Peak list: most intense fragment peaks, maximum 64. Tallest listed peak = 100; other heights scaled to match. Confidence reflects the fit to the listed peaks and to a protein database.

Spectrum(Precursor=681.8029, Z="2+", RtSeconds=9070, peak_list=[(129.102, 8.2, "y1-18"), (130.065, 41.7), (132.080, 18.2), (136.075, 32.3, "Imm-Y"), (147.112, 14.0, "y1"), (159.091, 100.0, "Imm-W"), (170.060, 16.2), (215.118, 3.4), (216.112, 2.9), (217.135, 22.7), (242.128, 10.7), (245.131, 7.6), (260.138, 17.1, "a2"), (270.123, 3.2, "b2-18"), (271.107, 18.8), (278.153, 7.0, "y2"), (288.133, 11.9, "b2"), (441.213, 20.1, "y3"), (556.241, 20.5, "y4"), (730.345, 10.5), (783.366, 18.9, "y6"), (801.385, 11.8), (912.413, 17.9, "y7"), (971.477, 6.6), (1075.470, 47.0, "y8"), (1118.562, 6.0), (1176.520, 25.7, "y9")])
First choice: WTYENIDYMK 0.99
Modified residues: none; Calculated monoisotopic mass: 1361.5962 Da; Share of listed intensity explained: 66%; Bonds covered: 8 of 9; From protein: Leucine--tRNA ligase (leuS, Q88DN1); Taxon: Pseudomonas putida; Observed mass: 1361.591 Da

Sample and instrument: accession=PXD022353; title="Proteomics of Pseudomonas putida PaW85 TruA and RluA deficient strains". The sample was taken from Pseudomonas putida KT2440. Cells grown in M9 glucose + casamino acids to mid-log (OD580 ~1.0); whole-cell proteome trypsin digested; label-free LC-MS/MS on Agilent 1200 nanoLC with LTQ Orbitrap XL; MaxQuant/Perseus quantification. Sample conditions: strain: PaW85 (KT2440 isogenic); material: whole cells; genotype: rluA deletion; medium: M9 glucose + casamino acids; time: mid-log phase. Peptides were produced with trypsin as the protease. Mass spectrometer used: LTQ Orbitrap XL.